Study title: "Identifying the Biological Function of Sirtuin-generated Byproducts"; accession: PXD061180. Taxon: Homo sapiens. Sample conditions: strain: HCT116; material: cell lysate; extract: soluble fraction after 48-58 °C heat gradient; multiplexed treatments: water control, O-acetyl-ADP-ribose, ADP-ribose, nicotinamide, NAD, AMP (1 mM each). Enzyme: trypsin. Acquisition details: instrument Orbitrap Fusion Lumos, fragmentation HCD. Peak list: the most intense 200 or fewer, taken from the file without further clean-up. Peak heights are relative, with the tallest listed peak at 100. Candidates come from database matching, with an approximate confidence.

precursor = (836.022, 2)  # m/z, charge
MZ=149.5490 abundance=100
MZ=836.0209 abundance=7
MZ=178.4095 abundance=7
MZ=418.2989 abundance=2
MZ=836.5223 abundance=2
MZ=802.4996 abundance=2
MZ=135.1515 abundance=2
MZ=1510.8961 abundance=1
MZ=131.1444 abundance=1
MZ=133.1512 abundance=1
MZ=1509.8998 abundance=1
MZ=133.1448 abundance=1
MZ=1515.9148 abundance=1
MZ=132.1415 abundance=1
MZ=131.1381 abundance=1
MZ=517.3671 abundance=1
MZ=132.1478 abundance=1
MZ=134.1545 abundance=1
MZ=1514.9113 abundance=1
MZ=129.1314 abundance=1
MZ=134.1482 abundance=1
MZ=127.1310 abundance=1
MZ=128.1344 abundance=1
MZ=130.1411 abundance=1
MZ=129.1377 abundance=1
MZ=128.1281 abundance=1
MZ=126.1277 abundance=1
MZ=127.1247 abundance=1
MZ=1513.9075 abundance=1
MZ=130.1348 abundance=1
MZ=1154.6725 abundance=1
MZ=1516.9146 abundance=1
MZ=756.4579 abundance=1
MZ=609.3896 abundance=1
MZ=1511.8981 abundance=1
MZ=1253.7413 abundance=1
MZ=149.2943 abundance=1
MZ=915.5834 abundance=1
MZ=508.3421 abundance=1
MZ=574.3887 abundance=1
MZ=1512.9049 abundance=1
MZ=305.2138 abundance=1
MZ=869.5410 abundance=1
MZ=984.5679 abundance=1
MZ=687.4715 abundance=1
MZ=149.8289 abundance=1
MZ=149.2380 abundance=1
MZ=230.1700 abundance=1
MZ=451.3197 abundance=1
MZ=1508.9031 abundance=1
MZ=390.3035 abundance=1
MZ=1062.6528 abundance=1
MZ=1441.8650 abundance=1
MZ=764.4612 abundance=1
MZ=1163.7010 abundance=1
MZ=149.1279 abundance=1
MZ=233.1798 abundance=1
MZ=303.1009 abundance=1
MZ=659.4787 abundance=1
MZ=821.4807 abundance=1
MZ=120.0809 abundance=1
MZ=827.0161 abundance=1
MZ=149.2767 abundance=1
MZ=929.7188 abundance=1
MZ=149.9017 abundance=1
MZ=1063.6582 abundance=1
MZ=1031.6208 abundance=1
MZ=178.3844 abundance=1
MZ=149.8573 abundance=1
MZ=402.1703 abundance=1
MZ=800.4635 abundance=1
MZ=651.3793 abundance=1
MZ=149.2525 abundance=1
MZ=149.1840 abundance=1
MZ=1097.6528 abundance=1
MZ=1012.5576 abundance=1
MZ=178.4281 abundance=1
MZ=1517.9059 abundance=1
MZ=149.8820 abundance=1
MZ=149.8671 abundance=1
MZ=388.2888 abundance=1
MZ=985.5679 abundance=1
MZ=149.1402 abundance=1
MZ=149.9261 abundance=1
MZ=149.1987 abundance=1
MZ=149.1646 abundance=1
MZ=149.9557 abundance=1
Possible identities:
* [TMTpro]-LVGIDIFTGK[TMTpro] - 85%
Mods: a TMTpro tag on the N-terminus and a TMTpro tag on K10
Calculated mass: 1670.0264 Da
Share of listed intensity explained: 28%
Cleavage: one end was not made by the enzyme
Stretches of unproven order: none
Fragment assignments: imm(F) at 120.08 | reporter at 126.13 | reporter at 127.12 | reporter at 127.13 | reporter at 128.13 | reporter at 128.13 | reporter at 129.13 | reporter at 129.14 | reporter at 130.13 | reporter at 130.14 | reporter at 131.14 | reporter at 131.14 | reporter at 132.14 | reporter at 132.15 | reporter at 133.14 | reporter at 133.15 | reporter at 134.15 | reporter at 134.15 | reporter at 135.15 | cleaved tag at 305.21 | a1 at 390.30 | b1 at 418.30 | y1 at 451.32 | y2 at 508.34 | b2 at 517.37 | b3 at 574.39 | y3 at 609.39 | a4 at 659.48 | b4 at 687.47 | y4 at 756.46 | b5 at 802.50 | precursor-H2O++ at 827.02 | precursor++ at 836.02 | precursor++ isotope at 836.52 | y5 at 869.54 | b6 at 915.58 | y6 at 984.57 | y6 isotope at 985.57 | b7 at 1062.65 | b7 isotope at 1063.66 | y7 at 1097.65 | y8 at 1154.67 | b8 at 1163.70 | y9 at 1253.74